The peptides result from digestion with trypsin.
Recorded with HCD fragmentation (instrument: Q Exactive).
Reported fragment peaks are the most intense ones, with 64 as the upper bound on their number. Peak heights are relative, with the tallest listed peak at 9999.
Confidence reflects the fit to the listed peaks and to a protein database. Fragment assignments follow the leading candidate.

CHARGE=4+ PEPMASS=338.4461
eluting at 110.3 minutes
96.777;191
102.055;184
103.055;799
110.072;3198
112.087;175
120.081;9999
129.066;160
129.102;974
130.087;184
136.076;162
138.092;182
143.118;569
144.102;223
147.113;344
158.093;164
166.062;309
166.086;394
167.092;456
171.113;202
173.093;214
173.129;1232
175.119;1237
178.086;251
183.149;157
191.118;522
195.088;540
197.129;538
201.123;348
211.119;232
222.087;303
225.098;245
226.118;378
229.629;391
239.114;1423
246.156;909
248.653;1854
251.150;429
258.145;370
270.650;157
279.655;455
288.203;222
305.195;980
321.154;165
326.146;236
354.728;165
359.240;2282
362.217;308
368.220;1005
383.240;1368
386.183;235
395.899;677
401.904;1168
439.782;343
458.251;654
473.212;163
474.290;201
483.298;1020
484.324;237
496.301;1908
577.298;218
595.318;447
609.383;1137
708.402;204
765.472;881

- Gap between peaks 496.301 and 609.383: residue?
  The match is leucine or isoleucine (L/I): gap 113.082, residue mass 113.084.

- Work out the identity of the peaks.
  - y1, 175.119
- y2, 246.156
- y3, 359.240
- y4, 496.301
- y4^2+, 248.653
- y5, 609.383
- y5^2+, 305.195
- y6^2+, 354.728
- y7, 765.472
- y7^2+, 383.240
- y8^2+, 439.782
- y9^2+, 483.298
- y10^3+, 368.220
- y11^3+, 401.904
- b3, 386.183
- b4, 473.212
- y1-NH3, 158.093
- y9-H2O^2+, 474.290
- int. LG-CO, 143.118
- int. LG, 171.113
- int. SL-CO, 173.129
- int. SL, 201.123
- int. TH-CO, 211.119
- int. HS, 225.098
- int. TH, 239.114
- int. LH, 251.150
- int. SLG, 258.145
- int. THS, 326.146
- Imm-H, 110.072
- Imm-R-NH3, 112.087
- Imm-F, 120.081

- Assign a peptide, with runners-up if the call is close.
  FTHSLGVLHLAR (0.99)

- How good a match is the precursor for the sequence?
  The m/z should be 338.4465 in theory, so the error is -1.1 ppm.

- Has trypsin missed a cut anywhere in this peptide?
  No missed cleavages.

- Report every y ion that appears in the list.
  y1, y2, y3, y4, y5, y6, y7, y8, y9, y10 and y11.